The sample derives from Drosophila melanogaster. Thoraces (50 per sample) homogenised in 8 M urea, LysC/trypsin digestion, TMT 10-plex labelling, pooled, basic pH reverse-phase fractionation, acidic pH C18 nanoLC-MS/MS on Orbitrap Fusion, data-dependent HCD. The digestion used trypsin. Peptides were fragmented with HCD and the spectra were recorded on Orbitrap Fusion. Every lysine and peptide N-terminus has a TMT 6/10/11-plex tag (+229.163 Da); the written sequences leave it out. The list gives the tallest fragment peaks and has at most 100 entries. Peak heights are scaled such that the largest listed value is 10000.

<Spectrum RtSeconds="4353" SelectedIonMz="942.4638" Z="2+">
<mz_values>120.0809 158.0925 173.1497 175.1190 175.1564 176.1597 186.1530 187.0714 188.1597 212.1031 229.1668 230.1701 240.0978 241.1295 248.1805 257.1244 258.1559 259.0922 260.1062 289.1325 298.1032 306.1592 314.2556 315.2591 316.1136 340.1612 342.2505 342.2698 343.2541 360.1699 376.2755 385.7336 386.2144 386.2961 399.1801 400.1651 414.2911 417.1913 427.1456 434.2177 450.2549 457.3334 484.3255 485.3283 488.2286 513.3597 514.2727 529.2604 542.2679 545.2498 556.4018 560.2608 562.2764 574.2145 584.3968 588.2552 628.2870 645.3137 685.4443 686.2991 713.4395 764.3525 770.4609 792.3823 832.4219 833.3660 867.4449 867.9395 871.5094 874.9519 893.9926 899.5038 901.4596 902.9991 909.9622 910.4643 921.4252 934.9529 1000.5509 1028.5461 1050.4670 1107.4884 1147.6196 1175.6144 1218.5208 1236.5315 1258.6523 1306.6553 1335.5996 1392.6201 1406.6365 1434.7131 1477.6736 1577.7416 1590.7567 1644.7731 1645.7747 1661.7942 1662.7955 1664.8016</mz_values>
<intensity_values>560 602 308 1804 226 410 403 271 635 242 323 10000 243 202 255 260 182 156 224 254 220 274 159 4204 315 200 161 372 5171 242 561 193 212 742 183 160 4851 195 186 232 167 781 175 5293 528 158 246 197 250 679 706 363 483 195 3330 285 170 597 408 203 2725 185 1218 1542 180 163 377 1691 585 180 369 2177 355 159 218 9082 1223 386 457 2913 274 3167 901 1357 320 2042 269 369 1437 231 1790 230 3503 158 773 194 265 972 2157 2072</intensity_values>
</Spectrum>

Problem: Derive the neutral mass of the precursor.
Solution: M = (m/z − 1.00728) × 2 = 1882.913 Da.

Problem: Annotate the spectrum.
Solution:
mz,ion
175.1190,y1 +R
306.1592,y2 +M
434.2177,y3 +Q
562.2764,y4 +Q
343.2541,b1 +I
414.2911,b2 +A
485.3283,b3 +A
584.3968,b4 +V
713.4395,b5 +E
770.4609,b6 +G
899.5038,b7 +E
1028.5461,b8 +E
1175.6144,b9 +F
158.0925,y1-17
289.1325,y2-17
417.1913,y3-17
545.2498,y4-17
645.3137,y5-64
792.3823,y6-64
921.4252,y7-64
1050.4670,y8-64
1107.4884,y9-64
1236.5315,y10-64
1335.5996,y11-64
1406.6365,y12-64
1477.6736,y13-64
1258.6523,b10-64
315.2591,a1
386.2961,a2
457.3334,a3
556.4018,a4
685.4443,a5
871.5094,a7
1000.5509,a8
1147.6196,a9
910.4643,precursor-64^2
298.1032,internal EGE-18
316.1136,internal EGE
120.0809,imm F
230.1701,cleaved tag

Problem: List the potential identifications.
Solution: IAAVEGEEFM(+15.99)QQMR - 0.99

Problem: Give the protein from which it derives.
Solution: Stretchin-Mlck, isoform R (Strn-Mlck, A1ZA73), residues 416 to 429.

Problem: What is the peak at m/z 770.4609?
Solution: m/z 770.4609 represents b6, namely the first 6 residues (IAAVEG), charge 1+.

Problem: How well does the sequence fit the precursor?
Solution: Taking 942.4633 as the calculated m/z, the error equals +0.6 ppm.